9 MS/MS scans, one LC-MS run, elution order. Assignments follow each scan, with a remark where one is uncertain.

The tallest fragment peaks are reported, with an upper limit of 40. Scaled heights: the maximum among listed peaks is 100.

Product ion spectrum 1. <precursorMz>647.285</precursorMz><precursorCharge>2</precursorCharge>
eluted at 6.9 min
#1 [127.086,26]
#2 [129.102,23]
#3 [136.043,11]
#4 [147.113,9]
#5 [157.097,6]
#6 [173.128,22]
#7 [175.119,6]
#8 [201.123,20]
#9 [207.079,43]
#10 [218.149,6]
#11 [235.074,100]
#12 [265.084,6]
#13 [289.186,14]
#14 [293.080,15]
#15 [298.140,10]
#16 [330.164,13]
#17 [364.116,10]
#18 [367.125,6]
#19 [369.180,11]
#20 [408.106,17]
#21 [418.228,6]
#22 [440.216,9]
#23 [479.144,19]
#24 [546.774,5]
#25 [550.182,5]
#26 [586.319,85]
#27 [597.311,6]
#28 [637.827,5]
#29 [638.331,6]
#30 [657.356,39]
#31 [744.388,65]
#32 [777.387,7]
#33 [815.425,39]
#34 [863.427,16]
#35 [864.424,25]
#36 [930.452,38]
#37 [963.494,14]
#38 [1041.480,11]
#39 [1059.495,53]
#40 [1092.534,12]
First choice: AM(diox)EDASAPAEAAK (probable, 85%); another sequence or form (outside chance, 15%)
Identified fragments:
#1 [127.086,26] (unassigned)
#2 [129.102,23] (y1-18)
#3 [136.043,11] (unassigned)
#4 [147.113,9] (y1)
#5 [157.097,6] (unassigned)
#6 [173.128,22] (unassigned)
#7 [175.119,6] (unassigned)
#8 [201.123,20] (y2-17)
#9 [207.079,43] (a2)
#10 [218.149,6] (y2)
#11 [235.074,100] (b2)
#12 [265.084,6] (internal-M(diox)E-28)
#13 [289.186,14] (y3)
#14 [293.080,15] (internal-M(diox)E)
#15 [298.140,10] (internal-PAE)
#16 [330.164,13] (unassigned)
#17 [364.116,10] (b3)
#18 [367.125,6] (unassigned)
#19 [369.180,11] (unassigned)
#20 [408.106,17] (internal-M(diox)ED)
#21 [418.228,6] (y4)
#22 [440.216,9] (internal-PAEAA)
#23 [479.144,19] (b4)
#24 [546.774,5] (unassigned)
#25 [550.182,5] (b5)
#26 [586.319,85] (y6)
#27 [597.311,6] (unassigned)
#28 [637.827,5] (unassigned)
#29 [638.331,6] (unassigned)
#30 [657.356,39] (y7)
#31 [744.388,65] (y8)
#32 [777.387,7] (unassigned)
#33 [815.425,39] (y9)
#34 [863.427,16] (unassigned)
#35 [864.424,25] (unassigned)
#36 [930.452,38] (y10)
#37 [963.494,14] (unassigned)
#38 [1041.480,11] (y11-18)
#39 [1059.495,53] (y11)
#40 [1092.534,12] (unassigned)

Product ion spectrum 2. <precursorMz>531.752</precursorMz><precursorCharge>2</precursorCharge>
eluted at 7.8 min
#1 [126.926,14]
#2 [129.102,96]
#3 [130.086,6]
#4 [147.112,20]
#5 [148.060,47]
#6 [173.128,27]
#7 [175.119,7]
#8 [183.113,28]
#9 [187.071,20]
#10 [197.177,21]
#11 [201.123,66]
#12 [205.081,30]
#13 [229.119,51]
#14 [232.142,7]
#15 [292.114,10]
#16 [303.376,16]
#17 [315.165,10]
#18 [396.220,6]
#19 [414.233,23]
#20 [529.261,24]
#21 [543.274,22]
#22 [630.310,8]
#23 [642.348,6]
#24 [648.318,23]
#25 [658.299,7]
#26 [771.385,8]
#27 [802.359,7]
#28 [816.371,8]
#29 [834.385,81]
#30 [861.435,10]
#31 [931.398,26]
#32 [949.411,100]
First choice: IDGEKVESGE (secure, 99%)
Identified fragments:
#1 [126.926,14] (unassigned)
#2 [129.102,96] (unassigned)
#3 [130.086,6] (unassigned)
#4 [147.112,20] (unassigned)
#5 [148.060,47] (y1)
#6 [173.128,27] (unassigned)
#7 [175.119,7] (unassigned)
#8 [183.113,28] (unassigned)
#9 [187.071,20] (y2-18)
#10 [197.177,21] (unassigned)
#11 [201.123,66] (a2)
#12 [205.081,30] (y2)
#13 [229.119,51] (b2)
#14 [232.142,7] (unassigned)
#15 [292.114,10] (y3)
#16 [303.376,16] (unassigned)
#17 [315.165,10] (internal-GEK)
#18 [396.220,6] (unassigned)
#19 [414.233,23] (internal-GEKV)
#20 [529.261,24] (unassigned)
#21 [543.274,22] (b5)
#22 [630.310,8] (y6-18)
#23 [642.348,6] (b6)
#24 [648.318,23] (y6)
#25 [658.299,7] (unassigned)
#26 [771.385,8] (b7)
#27 [802.359,7] (unassigned)
#28 [816.371,8] (y8-18)
#29 [834.385,81] (y8)
#30 [861.435,10] (unassigned)
#31 [931.398,26] (y9-18)
#32 [949.411,100] (y9)

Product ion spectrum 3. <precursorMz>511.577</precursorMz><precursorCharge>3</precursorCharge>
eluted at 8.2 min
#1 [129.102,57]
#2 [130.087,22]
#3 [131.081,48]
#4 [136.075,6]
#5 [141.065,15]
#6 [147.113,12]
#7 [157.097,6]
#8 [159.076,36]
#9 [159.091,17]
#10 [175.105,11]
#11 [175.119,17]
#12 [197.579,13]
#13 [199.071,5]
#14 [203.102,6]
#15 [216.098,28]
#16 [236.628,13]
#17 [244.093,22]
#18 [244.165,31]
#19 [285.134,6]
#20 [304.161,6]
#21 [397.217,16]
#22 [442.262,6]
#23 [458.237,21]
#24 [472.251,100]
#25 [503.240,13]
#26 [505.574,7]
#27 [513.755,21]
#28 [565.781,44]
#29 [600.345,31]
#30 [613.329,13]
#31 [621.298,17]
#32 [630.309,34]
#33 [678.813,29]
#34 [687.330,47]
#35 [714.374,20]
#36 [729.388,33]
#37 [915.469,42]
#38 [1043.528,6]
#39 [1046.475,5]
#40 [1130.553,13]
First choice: GTNESQWEKPAER picked at isotope +1 (secure, 99%)
Identified fragments:
#1 [129.102,57] (unassigned)
#2 [130.087,22] (unassigned)
#3 [131.081,48] (a2)
#4 [136.075,6] (unassigned)
#5 [141.065,15] (b2-18)
#6 [147.113,12] (unassigned)
#7 [157.097,6] (unassigned)
#8 [159.076,36] (b2)
#9 [159.091,17] (W immonium)
#10 [175.105,11] (unassigned)
#11 [175.119,17] (y1)
#12 [197.579,13] (unassigned)
#13 [199.071,5] (unassigned)
#14 [203.102,6] (unassigned)
#15 [216.098,28] (internal-TN)
#16 [236.628,13] (y4^2)
#17 [244.093,22] (internal-NE)
#18 [244.165,31] (unassigned)
#19 [285.134,6] (unassigned)
#20 [304.161,6] (y2)
#21 [397.217,16] (unassigned)
#22 [442.262,6] (unassigned)
#23 [458.237,21] (y7^2)
#24 [472.251,100] (y4)
#25 [503.240,13] (unassigned)
#26 [505.574,7] (parent-17^3)
#27 [513.755,21] (y8-17^2)
#28 [565.781,44] (y9^2)
#29 [600.345,31] (y5)
#30 [613.329,13] (unassigned)
#31 [621.298,17] (y10-18^2)
#32 [630.309,34] (y10^2)
#33 [678.813,29] (y11-17^2)
#34 [687.330,47] (y11^2)
#35 [714.374,20] (unassigned)
#36 [729.388,33] (y6)
#37 [915.469,42] (y7)
#38 [1043.528,6] (y8)
#39 [1046.475,5] (unassigned)
#40 [1130.553,13] (y9)

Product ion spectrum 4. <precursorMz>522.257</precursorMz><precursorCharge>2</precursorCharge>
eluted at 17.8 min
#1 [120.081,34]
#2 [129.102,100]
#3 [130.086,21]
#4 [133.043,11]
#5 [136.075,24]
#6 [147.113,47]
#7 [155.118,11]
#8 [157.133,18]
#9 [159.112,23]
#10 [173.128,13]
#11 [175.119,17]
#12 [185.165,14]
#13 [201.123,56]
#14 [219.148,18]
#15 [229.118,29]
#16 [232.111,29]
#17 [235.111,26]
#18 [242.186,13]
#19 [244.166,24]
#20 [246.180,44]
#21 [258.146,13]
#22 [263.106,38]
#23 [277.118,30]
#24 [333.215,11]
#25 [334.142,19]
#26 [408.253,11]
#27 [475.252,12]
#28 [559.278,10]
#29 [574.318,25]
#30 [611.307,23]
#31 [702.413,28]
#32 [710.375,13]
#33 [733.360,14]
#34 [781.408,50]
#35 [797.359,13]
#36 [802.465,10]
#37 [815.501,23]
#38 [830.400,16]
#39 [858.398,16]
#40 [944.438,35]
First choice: VM(diox)AVYDSVK (probable, 90%)
Identified fragments:
#1 [120.081,34] (unassigned)
#2 [129.102,100] (y1-18)
#3 [130.086,21] (y1-17)
#4 [133.043,11] (unassigned)
#5 [136.075,24] (Y immonium)
#6 [147.113,47] (y1)
#7 [155.118,11] (unassigned)
#8 [157.133,18] (unassigned)
#9 [159.112,23] (unassigned)
#10 [173.128,13] (unassigned)
#11 [175.119,17] (unassigned)
#12 [185.165,14] (unassigned)
#13 [201.123,56] (unassigned)
#14 [219.148,18] (unassigned)
#15 [229.118,29] (unassigned)
#16 [232.111,29] (unassigned)
#17 [235.111,26] (a2)
#18 [242.186,13] (unassigned)
#19 [244.166,24] (unassigned)
#20 [246.180,44] (y2)
#21 [258.146,13] (unassigned)
#22 [263.106,38] (b2)
#23 [277.118,30] (unassigned)
#24 [333.215,11] (y3)
#25 [334.142,19] (b3)
#26 [408.253,11] (unassigned)
#27 [475.252,12] (unassigned)
#28 [559.278,10] (unassigned)
#29 [574.318,25] (unassigned)
#30 [611.307,23] (y5)
#31 [702.413,28] (unassigned)
#32 [710.375,13] (y6)
#33 [733.360,14] (unassigned)
#34 [781.408,50] (y7)
#35 [797.359,13] (unassigned)
#36 [802.465,10] (unassigned)
#37 [815.501,23] (unassigned)
#38 [830.400,16] (unassigned)
#39 [858.398,16] (unassigned)
#40 [944.438,35] (y8)

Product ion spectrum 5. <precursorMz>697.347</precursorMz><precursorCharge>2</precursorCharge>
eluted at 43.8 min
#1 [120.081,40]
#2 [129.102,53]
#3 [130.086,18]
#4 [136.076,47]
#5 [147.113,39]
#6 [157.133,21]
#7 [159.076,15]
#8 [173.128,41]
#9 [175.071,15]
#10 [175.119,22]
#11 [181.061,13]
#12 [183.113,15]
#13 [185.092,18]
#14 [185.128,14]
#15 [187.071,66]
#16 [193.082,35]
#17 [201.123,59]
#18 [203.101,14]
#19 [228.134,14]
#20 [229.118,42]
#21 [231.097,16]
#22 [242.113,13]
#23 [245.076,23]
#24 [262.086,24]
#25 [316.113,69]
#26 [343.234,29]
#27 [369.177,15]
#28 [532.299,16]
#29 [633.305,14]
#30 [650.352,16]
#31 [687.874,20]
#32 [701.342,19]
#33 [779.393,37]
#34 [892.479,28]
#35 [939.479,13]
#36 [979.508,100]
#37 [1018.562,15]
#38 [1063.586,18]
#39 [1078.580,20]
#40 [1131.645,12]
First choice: ADEVSIENEFIK (secure, 99%)
Identified fragments:
#1 [120.081,40] (F immonium)
#2 [129.102,53] (y1-18)
#3 [130.086,18] (y1-17)
#4 [136.076,47] (unassigned)
#5 [147.113,39] (y1)
#6 [157.133,21] (unassigned)
#7 [159.076,15] (a2)
#8 [173.128,41] (internal-SI-28)
#9 [175.071,15] (unassigned)
#10 [175.119,22] (unassigned)
#11 [181.061,13] (unassigned)
#12 [183.113,15] (internal-SI-18)
#13 [185.092,18] (unassigned)
#14 [185.128,14] (unassigned)
#15 [187.071,66] (b2)
#16 [193.082,35] (unassigned)
#17 [201.123,59] (internal-SI)
#18 [203.101,14] (unassigned)
#19 [228.134,14] (unassigned)
#20 [229.118,42] (internal-EV)
#21 [231.097,16] (unassigned)
#22 [242.113,13] (unassigned)
#23 [245.076,23] (internal-DE)
#24 [262.086,24] (unassigned)
#25 [316.113,69] (b3)
#26 [343.234,29] (unassigned)
#27 [369.177,15] (unassigned)
#28 [532.299,16] (unassigned)
#29 [633.305,14] (unassigned)
#30 [650.352,16] (y5)
#31 [687.874,20] (unassigned)
#32 [701.342,19] (unassigned)
#33 [779.393,37] (y6)
#34 [892.479,28] (y7)
#35 [939.479,13] (unassigned)
#36 [979.508,100] (y8)
#37 [1018.562,15] (unassigned)
#38 [1063.586,18] (unassigned)
#39 [1078.580,20] (y9)
#40 [1131.645,12] (unassigned)

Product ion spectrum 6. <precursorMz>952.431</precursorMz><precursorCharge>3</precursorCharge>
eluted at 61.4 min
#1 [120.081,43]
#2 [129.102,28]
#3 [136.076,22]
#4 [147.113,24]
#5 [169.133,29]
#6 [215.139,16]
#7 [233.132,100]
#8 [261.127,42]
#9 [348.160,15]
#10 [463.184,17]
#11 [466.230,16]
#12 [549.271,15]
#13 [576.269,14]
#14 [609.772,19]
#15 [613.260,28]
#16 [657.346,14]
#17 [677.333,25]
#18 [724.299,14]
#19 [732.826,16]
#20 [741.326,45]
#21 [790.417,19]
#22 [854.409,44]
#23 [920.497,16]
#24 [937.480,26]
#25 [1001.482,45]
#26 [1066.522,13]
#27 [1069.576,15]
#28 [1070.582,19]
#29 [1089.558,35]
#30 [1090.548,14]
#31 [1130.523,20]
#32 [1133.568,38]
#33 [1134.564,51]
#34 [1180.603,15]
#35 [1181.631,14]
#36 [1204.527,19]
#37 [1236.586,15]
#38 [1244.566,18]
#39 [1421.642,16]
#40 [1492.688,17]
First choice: M(ox)ISDIDKDGSGTIDFNEFLQMM(diox)TAK (uncertain, 60%); M(ox)ISDIDKDGSGTIDFNEFLQM(diox)MTAK (outside chance, 25%)
These differ only in where the modification sits.
Identified fragments (first sequence):
#1 [120.081,43] (F immonium)
#2 [129.102,28] (y1-18)
#3 [136.076,22] (unassigned)
#4 [147.113,24] (y1)
#5 [169.133,29] (unassigned)
#6 [215.139,16] (internal-TI)
#7 [233.132,100] (a2)
#8 [261.127,42] (b2)
#9 [348.160,15] (b3)
#10 [463.184,17] (b4)
#11 [466.230,16] (unassigned)
#12 [549.271,15] (unassigned)
#13 [576.269,14] (b5)
#14 [609.772,19] (b12-18^2)
#15 [613.260,28] (y5)
#16 [657.346,14] (unassigned)
#17 [677.333,25] (unassigned)
#18 [724.299,14] (y6-17)
#19 [732.826,16] (b14^2)
#20 [741.326,45] (y6)
#21 [790.417,19] (unassigned)
#22 [854.409,44] (y7)
#23 [920.497,16] (unassigned)
#24 [937.480,26] (unassigned)
#25 [1001.482,45] (y8)
#26 [1066.522,13] (unassigned)
#27 [1069.576,15] (unassigned)
#28 [1070.582,19] (unassigned)
#29 [1089.558,35] (unassigned)
#30 [1090.548,14] (unassigned)
#31 [1130.523,20] (y9)
#32 [1133.568,38] (unassigned)
#33 [1134.564,51] (unassigned)
#34 [1180.603,15] (unassigned)
#35 [1181.631,14] (unassigned)
#36 [1204.527,19] (unassigned)
#37 [1236.586,15] (unassigned)
#38 [1244.566,18] (y10)
#39 [1421.642,16] (unassigned)
#40 [1492.688,17] (unassigned)

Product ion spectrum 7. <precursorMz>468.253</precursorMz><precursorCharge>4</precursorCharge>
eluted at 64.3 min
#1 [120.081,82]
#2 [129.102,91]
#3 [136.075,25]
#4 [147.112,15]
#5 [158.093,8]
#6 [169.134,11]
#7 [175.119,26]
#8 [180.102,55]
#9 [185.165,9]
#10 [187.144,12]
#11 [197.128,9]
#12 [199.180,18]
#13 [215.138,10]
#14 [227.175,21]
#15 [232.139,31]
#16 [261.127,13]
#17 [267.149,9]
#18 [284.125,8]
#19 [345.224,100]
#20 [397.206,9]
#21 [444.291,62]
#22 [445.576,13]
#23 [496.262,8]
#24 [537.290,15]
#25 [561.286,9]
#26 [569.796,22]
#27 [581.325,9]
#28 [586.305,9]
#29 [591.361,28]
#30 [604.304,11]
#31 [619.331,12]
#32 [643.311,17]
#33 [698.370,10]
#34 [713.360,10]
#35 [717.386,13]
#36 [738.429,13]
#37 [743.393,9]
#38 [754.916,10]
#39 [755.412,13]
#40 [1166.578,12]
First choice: QMTLDREKEFFVLGR picked at isotope +1 (probable, 90%)
Identified fragments:
#1 [120.081,82] (F immonium)
#2 [129.102,91] (unassigned)
#3 [136.075,25] (unassigned)
#4 [147.112,15] (unassigned)
#5 [158.093,8] (y1-17)
#6 [169.134,11] (unassigned)
#7 [175.119,26] (y1)
#8 [180.102,55] (unassigned)
#9 [185.165,9] (unassigned)
#10 [187.144,12] (internal-TL-28)
#11 [197.128,9] (internal-TL-18)
#12 [199.180,18] (unassigned)
#13 [215.138,10] (internal-TL)
#14 [227.175,21] (unassigned)
#15 [232.139,31] (y2)
#16 [261.127,13] (unassigned)
#17 [267.149,9] (unassigned)
#18 [284.125,8] (unassigned)
#19 [345.224,100] (y3)
#20 [397.206,9] (unassigned)
#21 [444.291,62] (y4)
#22 [445.576,13] (unassigned)
#23 [496.262,8] (unassigned)
#24 [537.290,15] (y13^3)
#25 [561.286,9] (unassigned)
#26 [569.796,22] (unassigned)
#27 [581.325,9] (unassigned)
#28 [586.305,9] (unassigned)
#29 [591.361,28] (y5)
#30 [604.304,11] (unassigned)
#31 [619.331,12] (unassigned)
#32 [643.311,17] (unassigned)
#33 [698.370,10] (y11^2)
#34 [713.360,10] (unassigned)
#35 [717.386,13] (unassigned)
#36 [738.429,13] (y6)
#37 [743.393,9] (unassigned)
#38 [754.916,10] (y12^2)
#39 [755.412,13] (y12^2 isotope)
#40 [1166.578,12] (unassigned)

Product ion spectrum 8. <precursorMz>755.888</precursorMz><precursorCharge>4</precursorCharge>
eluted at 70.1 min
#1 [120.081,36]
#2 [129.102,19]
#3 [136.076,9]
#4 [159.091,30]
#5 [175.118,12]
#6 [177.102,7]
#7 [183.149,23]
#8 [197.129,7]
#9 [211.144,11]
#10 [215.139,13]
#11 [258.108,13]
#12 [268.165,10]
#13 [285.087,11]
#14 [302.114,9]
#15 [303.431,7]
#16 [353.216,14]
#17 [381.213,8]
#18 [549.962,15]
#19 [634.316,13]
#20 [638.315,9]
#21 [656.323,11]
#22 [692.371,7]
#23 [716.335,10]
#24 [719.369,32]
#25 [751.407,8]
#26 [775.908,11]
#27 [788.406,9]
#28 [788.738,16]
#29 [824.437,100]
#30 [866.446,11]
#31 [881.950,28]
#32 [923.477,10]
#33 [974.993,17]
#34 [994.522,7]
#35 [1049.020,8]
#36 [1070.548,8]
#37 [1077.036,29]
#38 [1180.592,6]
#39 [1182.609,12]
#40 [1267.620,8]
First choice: ELGVQEPIGFWDPLGLSADKDEATFKR picked at isotope +2 (secure, 99%)
Identified fragments:
#1 [120.081,36] (F immonium)
#2 [129.102,19] (unassigned)
#3 [136.076,9] (unassigned)
#4 [159.091,30] (W immonium)
#5 [175.118,12] (y1)
#6 [177.102,7] (unassigned)
#7 [183.149,23] (internal-PI-28)
#8 [197.129,7] (unassigned)
#9 [211.144,11] (internal-PI)
#10 [215.139,13] (a2)
#11 [258.108,13] (internal-QE)
#12 [268.165,10] (internal-PIG)
#13 [285.087,11] (unassigned)
#14 [302.114,9] (internal-WD)
#15 [303.431,7] (unassigned)
#16 [353.216,14] (unassigned)
#17 [381.213,8] (b4-18)
#18 [549.962,15] (y15^3)
#19 [634.316,13] (y11^2)
#20 [638.315,9] (b6-18)
#21 [656.323,11] (b6)
#22 [692.371,7] (unassigned)
#23 [716.335,10] (internal-PIGFWD)
#24 [719.369,32] (y13^2)
#25 [751.407,8] (y6)
#26 [775.908,11] (y14^2)
#27 [788.406,9] (y21^3)
#28 [788.738,16] (y21^3 isotope)
#29 [824.437,100] (y15^2)
#30 [866.446,11] (unassigned)
#31 [881.950,28] (y16^2)
#32 [923.477,10] (b9)
#33 [974.993,17] (y17^2)
#34 [994.522,7] (y8)
#35 [1049.020,8] (unassigned)
#36 [1070.548,8] (b10)
#37 [1077.036,29] (b20^2)
#38 [1180.592,6] (y10)
#39 [1182.609,12] (unassigned)
#40 [1267.620,8] (y11)

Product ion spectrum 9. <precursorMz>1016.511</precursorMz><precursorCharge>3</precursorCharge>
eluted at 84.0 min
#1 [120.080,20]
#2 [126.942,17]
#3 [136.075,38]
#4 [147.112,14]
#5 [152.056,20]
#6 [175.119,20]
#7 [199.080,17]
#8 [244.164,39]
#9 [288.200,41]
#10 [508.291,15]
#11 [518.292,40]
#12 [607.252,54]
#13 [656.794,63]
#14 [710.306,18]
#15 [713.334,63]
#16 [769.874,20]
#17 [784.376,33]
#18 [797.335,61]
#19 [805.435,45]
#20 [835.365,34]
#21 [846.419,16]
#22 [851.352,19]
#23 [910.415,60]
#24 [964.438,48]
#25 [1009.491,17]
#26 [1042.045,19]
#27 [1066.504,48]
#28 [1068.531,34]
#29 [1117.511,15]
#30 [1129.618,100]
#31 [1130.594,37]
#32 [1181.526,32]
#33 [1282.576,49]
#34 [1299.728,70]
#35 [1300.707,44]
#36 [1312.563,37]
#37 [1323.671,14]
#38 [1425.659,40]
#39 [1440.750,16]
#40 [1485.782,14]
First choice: AGQENTASQYYVLLLLTDGVLSDM(ox)AETK picked at isotope +1 (probable, 90%)
Identified fragments:
#1 [120.080,20] (unassigned)
#2 [126.942,17] (unassigned)
#3 [136.075,38] (Y immonium)
#4 [147.112,14] (y1)
#5 [152.056,20] (unassigned)
#6 [175.119,20] (unassigned)
#7 [199.080,17] (unassigned)
#8 [244.164,39] (unassigned)
#9 [288.200,41] (unassigned)
#10 [508.291,15] (unassigned)
#11 [518.292,40] (unassigned)
#12 [607.252,54] (unassigned)
#13 [656.794,63] (unassigned)
#14 [710.306,18] (y6)
#15 [713.334,63] (unassigned)
#16 [769.874,20] (unassigned)
#17 [784.376,33] (unassigned)
#18 [797.335,61] (y7)
#19 [805.435,45] (unassigned)
#20 [835.365,34] (unassigned)
#21 [846.419,16] (y8-64)
#22 [851.352,19] (unassigned)
#23 [910.415,60] (y8)
#24 [964.438,48] (unassigned)
#25 [1009.491,17] (y9)
#26 [1042.045,19] (unassigned)
#27 [1066.504,48] (y10)
#28 [1068.531,34] (unassigned)
#29 [1117.511,15] (unassigned)
#30 [1129.618,100] (unassigned)
#31 [1130.594,37] (unassigned)
#32 [1181.526,32] (y11)
#33 [1282.576,49] (y12)
#34 [1299.728,70] (unassigned)
#35 [1300.707,44] (unassigned)
#36 [1312.563,37] (b12)
#37 [1323.671,14] (unassigned)
#38 [1425.659,40] (b13)
#39 [1440.750,16] (unassigned)
#40 [1485.782,14] (unassigned)

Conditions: The enzyme used for digestion was trypsin. Spectra were acquired by HCD fragmentation.